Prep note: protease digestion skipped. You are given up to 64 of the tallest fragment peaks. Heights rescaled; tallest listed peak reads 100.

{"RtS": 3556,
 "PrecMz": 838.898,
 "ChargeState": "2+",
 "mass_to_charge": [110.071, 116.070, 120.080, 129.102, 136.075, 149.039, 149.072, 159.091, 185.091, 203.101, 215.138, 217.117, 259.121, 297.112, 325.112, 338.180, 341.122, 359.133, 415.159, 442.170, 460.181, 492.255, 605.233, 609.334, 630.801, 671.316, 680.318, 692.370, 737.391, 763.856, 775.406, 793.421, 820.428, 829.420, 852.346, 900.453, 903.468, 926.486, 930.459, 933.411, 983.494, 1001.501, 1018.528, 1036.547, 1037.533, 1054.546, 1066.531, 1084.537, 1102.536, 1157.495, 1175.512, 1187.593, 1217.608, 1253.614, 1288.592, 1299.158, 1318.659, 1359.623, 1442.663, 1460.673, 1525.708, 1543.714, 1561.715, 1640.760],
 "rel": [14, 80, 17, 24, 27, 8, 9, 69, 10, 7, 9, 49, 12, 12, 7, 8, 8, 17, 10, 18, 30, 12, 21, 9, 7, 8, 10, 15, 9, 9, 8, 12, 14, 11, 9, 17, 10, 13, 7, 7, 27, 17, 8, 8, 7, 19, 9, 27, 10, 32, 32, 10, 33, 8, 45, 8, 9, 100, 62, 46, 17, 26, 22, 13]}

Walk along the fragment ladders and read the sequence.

With m/z 838.898 and charge 2+, the precursor has a neutral mass of 1675.781 Da.

The y series is read from the C-terminus and starts from water plus a proton (19.018):
y1 116.070: +97.052 = P
y2 217.117: +101.047 = T
y ion 926.486: +709.369 = an unassigned stretch
y ion 1054.546: +128.060 = Q
y ion 1217.608: +163.062 = Y
y ion 1318.659: +101.051 = T
Delta (MH+ - last y): 358.13 = an unassigned stretch

b ladder from the N-terminus, baseline proton = 1.007:
b ion 359.133: +358.126 = an unassigned stretch
b ion 460.181: +101.048 = T
b ion 852.346: +392.165 = an unassigned stretch
b ion 1175.512: +323.166 = an unassigned stretch
b ion 1288.592: +113.080 = L/I
b ion 1359.623: +71.031 = A
b ion 1460.673: +101.050 = T
b ion 1561.715: +101.042 = T
Delta mass, final b ion to full peptide (MH+ minus water): 97.06 = P

Across the two ladders, b 852.346 to the complement of y 926.486: 101.04 = T

Together the steps give <358.126>TYQT<323.166>LATTP, with each open stretch written as its mass. Each L may be isoleucine.

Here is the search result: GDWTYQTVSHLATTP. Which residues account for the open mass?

358.126 = GDW (calculated 358.128)
323.166 = VSH (calculated 323.159)
Peptide mass: 1675.784 Da (calculated).

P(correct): 99%
Peak identities:
- 1359.62: b12
- 116.07: y1
- 159.09: Imm-W
- 1442.66: b13-H2O
- 217.12: y2
- 1460.67: b13
- 1288.59: b11
- 1217.61: y11
- 1157.50: b10-H2O
- 1175.51: b10
- 460.18: b4
- 136.08: Imm-Y
- 1543.71: b14-H2O
- 1561.72: b14
- 605.23: b5-H2O
- 1054.55: y10
- 442.17: b4-H2O
- 359.13: b3
- 110.07: Imm-H
- 926.49: y9
- 185.09: internal-TT-H2O
- 680.32: b12²⁺
- 1318.66: y12
- 852.35: b7
- 341.12: b3-H2O
- 671.32: b12-H2O²⁺
- 1036.55: y10-H2O
- 338.18: internal-SHL
- 933.41: b8-H2O
- 1037.53: y10-NH3
- 203.10: internal-TT